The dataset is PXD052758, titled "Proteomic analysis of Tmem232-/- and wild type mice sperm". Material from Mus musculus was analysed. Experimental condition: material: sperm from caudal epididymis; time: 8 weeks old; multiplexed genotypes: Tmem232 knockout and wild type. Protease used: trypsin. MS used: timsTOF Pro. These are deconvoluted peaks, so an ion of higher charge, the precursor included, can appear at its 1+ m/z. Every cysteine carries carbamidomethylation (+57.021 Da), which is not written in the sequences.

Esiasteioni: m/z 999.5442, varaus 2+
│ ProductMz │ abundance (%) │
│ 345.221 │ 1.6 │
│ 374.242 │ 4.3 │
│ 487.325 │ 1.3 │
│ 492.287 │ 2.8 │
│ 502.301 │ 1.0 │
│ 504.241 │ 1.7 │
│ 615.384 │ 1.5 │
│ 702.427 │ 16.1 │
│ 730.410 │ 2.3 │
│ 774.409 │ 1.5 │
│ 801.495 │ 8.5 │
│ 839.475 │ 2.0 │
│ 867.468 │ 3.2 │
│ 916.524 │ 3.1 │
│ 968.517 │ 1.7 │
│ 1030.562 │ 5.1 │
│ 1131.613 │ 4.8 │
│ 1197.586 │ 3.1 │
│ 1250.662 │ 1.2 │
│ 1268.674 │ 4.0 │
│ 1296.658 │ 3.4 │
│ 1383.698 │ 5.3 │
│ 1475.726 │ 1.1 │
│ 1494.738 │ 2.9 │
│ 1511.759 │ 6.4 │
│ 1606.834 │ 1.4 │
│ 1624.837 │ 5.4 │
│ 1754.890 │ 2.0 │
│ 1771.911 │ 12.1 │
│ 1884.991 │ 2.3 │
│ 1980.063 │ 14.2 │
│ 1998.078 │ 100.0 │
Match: LIFIQDHTNDVPLFLGR
Reliability: 99%
PTMs: none
Chemical formula: C93H144N24O25
Precursor error: +0.2 ppm
Share of listed intensity explained: 93%
Source protein: Alpha-1-antitrypsin 1-6 (Serpina1f, Q9DCQ7)
Residues: 389-405
Observed mass: 1997.074 Da
Cleavage: one end was not made by the enzyme
Residues whose order the peaks leave open: P12-L13, L15-R17
Peaks accounted for:
1998.078: p
702.427: y6
1771.911: y15
801.495: y7
1511.759: y13
1624.837: y14
1383.698: y12
1030.562: y9
1131.613: y10
374.242: b3
1268.674: y11
1296.658: b11
867.468: b7
916.524: y8
1197.586: b10
1494.738: y13-17
492.287: y4
1884.991: y16
730.410: b6
839.475: a7
1754.890: y15-17
504.241: int. FIQD
968.517: b8
345.221: y3
615.384: b5
1606.834: y14-18
487.325: b4
1250.662: y11-18
502.301: int. IFIQ